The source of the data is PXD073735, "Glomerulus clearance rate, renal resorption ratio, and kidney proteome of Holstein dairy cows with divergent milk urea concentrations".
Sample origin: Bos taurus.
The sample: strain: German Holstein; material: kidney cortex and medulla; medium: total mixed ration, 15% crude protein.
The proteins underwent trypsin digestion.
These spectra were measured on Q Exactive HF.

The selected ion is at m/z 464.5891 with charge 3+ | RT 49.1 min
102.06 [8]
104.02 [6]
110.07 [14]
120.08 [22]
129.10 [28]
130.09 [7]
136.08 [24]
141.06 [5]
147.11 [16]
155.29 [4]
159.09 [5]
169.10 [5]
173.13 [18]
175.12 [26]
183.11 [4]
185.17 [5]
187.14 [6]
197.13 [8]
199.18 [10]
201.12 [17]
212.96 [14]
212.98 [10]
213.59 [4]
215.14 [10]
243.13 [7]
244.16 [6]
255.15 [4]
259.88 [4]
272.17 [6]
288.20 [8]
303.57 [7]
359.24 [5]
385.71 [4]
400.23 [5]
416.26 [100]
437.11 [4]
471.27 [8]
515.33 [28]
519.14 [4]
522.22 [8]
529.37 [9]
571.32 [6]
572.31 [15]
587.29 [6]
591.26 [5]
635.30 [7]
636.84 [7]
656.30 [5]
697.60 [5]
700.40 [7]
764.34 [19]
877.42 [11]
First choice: LEKDYDLVGALR [99%]
Mods: none | Chemical formula: C62H102N16O20 | Theoretical neutral mass: 1390.7456 Da | Precursor error: -0.1 ppm | Bond coverage: 7 of 11 | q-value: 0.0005 | Species: Bos taurus | Precursor neutral mass: 1390.745 Da | Order not shown by the fragments: L1-E2, K3-D6
Ion assignments: 102.06 imm. E, 136.08 imm. Y, 175.12 y1, 215.14 a2, 243.13 b2, 288.20 y2, 359.24 y3, 416.26 y4, 515.33 y5, 764.34 b6, 877.42 b7